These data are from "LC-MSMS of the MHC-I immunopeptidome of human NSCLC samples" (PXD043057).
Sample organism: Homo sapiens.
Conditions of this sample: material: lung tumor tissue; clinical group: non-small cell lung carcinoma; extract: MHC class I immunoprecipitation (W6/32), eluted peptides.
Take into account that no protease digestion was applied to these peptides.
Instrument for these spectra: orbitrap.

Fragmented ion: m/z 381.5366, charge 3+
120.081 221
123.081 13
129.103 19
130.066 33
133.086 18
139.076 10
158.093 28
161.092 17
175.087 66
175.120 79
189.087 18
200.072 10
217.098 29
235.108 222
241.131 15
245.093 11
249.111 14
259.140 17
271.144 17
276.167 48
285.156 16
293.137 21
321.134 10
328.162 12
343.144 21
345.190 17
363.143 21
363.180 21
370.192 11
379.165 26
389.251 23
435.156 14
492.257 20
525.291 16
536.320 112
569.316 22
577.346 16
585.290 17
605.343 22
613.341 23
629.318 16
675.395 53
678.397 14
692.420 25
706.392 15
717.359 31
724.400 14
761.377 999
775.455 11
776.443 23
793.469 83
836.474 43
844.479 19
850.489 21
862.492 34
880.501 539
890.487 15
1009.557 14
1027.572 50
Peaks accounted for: 120.081 F immonium, 158.093 y1-NH3, 161.092 internal ST-CO, 175.120 y1, 189.087 internal ST, 235.108 a2, 245.093 b2-H2O, 259.140 y2-NH3, 276.167 y2, 345.190 internal STR, 389.251 y3, 492.257 internal FSTR, 536.320 y4, 675.395 y5-NH3, 692.420 y5, 775.455 y6-H2O, 776.443 y6-NH3, 793.469 y6, 862.492 y7-H2O, 880.501 y7, 1009.557 y8-H2O, 1027.572 y8
Likeliest peptide: DFSTRFITR, very strong
Chemical formula: C51H79N15O15
Error: -0.0 ppm
Intensity explained: 49%
Bonds covered: 8 of 8
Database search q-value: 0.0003
Organism: Homo sapiens
Observed mass: 1141.588 Da
Stretches of unproven order: none